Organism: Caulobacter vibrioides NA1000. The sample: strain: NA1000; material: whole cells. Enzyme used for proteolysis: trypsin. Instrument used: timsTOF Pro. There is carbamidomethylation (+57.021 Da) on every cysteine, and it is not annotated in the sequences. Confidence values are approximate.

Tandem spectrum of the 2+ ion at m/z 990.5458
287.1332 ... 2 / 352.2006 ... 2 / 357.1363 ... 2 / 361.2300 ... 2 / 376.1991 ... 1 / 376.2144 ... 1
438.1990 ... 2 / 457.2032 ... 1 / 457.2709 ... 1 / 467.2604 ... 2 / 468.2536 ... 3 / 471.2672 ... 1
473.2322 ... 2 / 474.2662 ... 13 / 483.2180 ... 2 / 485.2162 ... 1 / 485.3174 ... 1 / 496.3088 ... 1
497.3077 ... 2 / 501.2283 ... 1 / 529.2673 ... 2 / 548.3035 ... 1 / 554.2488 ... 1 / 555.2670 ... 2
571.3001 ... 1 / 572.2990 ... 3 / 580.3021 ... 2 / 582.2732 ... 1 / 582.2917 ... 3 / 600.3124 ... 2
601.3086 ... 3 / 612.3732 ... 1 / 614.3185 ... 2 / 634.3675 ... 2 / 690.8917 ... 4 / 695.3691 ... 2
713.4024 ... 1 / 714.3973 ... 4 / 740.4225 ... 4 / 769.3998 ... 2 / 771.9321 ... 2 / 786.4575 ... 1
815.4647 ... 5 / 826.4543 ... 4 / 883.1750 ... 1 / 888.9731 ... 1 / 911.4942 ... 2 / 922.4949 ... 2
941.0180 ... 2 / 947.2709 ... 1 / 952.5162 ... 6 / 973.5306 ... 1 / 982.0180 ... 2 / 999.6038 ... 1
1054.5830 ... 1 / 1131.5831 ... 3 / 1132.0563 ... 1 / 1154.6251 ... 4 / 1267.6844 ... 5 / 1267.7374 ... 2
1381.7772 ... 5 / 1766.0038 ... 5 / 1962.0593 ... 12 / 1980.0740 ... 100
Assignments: precursor+ at 1980.07, y4+ at 474.27, y8+ at 952.52, y7+ at 815.46, y11+ at 1267.68, y17+ at 1766.00, y10+ at 1154.63, y12++ at 690.89, y13++ at 740.42, b9+ at 826.45, b7-H2O+ at 582.29, b6-H2O+ at 483.22, b8-H2O+ at 695.37, y2-NH3+ at 287.13, a6+ at 473.23, y18++ at 941.02, precursor-NH3++ at 982.02, b6+ at 501.23
Top candidate: VDAGGTVILTTHILDVAER (secure, 99%)
Error: +4.2 ppm | Protein match: ABC transporter ATP-binding protein (CCNA_00881, A0A0H3C816) | Protein positions: 185-203 | Species: Caulobacter vibrioides | Residues whose order the peaks leave open: A3-T6, I13-D15, V16-R19